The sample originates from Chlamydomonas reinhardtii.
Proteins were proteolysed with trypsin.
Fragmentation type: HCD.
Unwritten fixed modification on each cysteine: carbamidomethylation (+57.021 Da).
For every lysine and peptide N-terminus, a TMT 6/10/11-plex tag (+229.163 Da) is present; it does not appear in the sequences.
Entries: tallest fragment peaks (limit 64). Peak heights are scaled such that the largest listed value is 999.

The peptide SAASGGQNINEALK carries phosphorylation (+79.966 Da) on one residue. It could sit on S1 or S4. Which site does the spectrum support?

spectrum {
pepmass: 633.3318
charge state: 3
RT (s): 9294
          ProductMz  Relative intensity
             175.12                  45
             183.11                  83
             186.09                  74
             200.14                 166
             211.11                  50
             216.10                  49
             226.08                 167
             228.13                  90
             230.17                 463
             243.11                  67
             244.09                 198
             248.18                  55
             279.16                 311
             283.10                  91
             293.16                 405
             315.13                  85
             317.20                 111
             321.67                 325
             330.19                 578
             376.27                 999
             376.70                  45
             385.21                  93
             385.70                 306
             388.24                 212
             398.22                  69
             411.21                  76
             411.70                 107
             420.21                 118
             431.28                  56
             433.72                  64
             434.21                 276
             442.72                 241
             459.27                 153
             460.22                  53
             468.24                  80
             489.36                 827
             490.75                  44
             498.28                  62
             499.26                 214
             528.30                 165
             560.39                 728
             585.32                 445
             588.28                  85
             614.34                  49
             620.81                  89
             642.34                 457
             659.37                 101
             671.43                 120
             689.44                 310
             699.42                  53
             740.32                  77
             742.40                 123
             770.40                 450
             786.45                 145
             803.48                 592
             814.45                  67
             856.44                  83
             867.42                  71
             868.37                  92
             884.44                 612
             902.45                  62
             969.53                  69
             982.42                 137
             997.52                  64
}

Evidence: b1 at 317.20, b2 at 388.24 and b3 at 459.27. Fits S4. Does not fit S1. Localized to S4: SAAS(+79.97)GGQNINEALK.

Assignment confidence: very strong, 99%
Ions assigned: 376.27 y1 | 489.36 y2 | 560.39 y3 | 884.44 b8-H3PO4 | 803.48 y5 | 230.17 cleaved tag | 642.34 b6-H3PO4 | 770.40 b7-H3PO4 | 585.32 b5-H3PO4 | 689.44 y4 | 388.24 b2 | 244.09 internal-NE | 226.08 internal-NE-H2O | 200.14 internal-NI-CO | 528.30 b4-H3PO4 | 459.27 b3 | 786.45 y5-NH3 | 982.42 b8 | 742.40 y13-H3PO4++ | 671.43 y4-H2O | 317.20 b1 | 868.37 b7 | 228.13 internal-NI | 315.13 internal-NEA | 740.32 b6 | 186.09 internal-GQ | 243.11 internal-QN | 997.52 b9-H3PO4 | 431.28 a3 | 216.10 internal-NE-CO